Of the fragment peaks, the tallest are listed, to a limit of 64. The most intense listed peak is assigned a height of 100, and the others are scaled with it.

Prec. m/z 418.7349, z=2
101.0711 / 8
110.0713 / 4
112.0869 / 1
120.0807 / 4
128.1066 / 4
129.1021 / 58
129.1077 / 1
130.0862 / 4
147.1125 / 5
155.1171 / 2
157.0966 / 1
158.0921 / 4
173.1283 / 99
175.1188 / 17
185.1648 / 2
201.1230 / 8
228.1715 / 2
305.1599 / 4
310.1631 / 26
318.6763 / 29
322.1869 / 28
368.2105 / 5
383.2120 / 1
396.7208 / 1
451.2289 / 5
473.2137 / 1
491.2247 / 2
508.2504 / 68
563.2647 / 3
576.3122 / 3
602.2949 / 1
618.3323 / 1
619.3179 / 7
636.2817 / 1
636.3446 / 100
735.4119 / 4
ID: TVKGEFR (prob. 99%)
Modifications: none; Elemental formula: C37H61N11O11; Monoisotopic mass: 835.4552 Da; Error: +0.1 ppm; Explained intensity: 80%; Bonds covered: 6 of 6; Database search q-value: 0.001; Protein match: Titin (TTN, Q8WZ42); Residues: 32877-32883; Species: Homo sapiens; Observed mass: 835.455 Da
Fragment annotation:
112.09 immonium R-NH3
120.08 immonium F
158.09 y1-NH3
173.13 a2
175.12 y1
201.12 b2
228.17 int. VK
305.16 y2-NH3
310.16 y5-NH3++
318.68 y5++
322.19 y2
368.21 y6++
451.23 y3
491.22 y4-NH3
508.25 y4
618.33 y5-H2O
619.32 y5-NH3
636.34 y5
735.41 y6

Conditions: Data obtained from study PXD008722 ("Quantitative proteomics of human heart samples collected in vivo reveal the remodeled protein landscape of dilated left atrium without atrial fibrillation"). Species of origin: Homo sapiens. Recorded for this sample: material: right atrium biopsy; clinical group: mitral valve regurgitation; fraction: 4. Cleavage enzyme: trypsin. Acquired on Q Exactive with HCD.